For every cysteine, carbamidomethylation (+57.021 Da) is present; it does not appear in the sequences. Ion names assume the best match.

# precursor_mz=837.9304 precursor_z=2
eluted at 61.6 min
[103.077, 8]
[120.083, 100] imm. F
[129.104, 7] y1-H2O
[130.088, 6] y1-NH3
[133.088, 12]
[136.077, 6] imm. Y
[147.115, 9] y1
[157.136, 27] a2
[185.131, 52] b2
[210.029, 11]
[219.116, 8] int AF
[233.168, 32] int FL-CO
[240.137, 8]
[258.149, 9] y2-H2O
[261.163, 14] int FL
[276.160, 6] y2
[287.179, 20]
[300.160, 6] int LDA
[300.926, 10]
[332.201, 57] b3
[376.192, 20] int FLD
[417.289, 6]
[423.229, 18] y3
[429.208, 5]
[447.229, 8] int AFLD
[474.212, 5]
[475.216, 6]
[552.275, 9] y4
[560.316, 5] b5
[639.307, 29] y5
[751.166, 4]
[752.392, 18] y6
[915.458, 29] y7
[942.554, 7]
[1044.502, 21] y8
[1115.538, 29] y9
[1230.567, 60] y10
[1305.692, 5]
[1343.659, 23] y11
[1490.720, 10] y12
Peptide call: LAFLDAEYLSEFEK (prob. 99%)
Modifications: none
Elemental formula: C79H115N15O25
Monoisotopic mass: 1673.8189 Da
Precursor mass error: +16.3 ppm
Explained intensity: 85%
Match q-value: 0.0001
Neutral mass: 1673.846 Da
Stretches of unproven order: L1-A2

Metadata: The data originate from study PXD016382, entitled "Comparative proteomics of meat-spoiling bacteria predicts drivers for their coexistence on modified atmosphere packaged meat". The proteins underwent trypsin digestion. Setup: Q Exactive HF-X, HCD.